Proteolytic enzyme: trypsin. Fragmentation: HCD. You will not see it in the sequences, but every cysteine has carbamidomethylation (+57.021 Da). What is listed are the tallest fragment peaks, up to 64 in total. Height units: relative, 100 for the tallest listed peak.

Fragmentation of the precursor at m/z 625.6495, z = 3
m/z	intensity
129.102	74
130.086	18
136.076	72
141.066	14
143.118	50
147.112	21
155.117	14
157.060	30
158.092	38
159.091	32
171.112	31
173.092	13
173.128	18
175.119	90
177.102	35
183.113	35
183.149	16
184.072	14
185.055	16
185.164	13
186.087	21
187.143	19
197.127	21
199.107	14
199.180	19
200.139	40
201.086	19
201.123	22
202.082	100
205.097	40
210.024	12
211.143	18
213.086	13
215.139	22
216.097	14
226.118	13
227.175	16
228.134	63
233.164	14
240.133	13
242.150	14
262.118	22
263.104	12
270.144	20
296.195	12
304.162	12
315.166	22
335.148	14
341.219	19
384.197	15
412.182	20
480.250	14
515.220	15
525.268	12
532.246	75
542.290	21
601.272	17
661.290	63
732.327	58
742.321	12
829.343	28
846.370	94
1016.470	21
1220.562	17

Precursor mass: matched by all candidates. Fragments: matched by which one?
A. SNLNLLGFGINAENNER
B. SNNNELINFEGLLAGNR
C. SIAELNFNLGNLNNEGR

Candidate A: SNLNLLGFGINAENNER. Compare the matched b and y ions: 11 for A, 2 for B and 2 for C.

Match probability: 99%
Interpreted peaks: 175.119 [y1]; 304.162 [y2]; 532.246 [y4]; 661.290 [y5]; 732.327 [y6]; 846.370 [y7]; 1016.470 [y9]; 1220.562 [y11]; 202.082 [b2]; 315.166 [b3]; 542.290 [b5]; 158.092 [y1-NH3]; 515.220 [y4-NH3]; 829.343 [y7-NH3]; 184.072 [b2-H2O]; 185.055 [b2-NH3]; 412.182 [b4-NH3]; 525.268 [b5-NH3]; 143.118 [int LG-CO]; 171.112 [int LG]; 173.092 [int AE-CO]; 177.102 [int GF-CO]; 186.087 [int NA]; 199.180 [int LL-CO]; 200.139 [int NL-CO]; 201.086 [int AE]; 205.097 [int GF]; 227.175 [int LL]; 228.134 [int NL]; 262.118 [int GFG]; 341.219 [int LNL]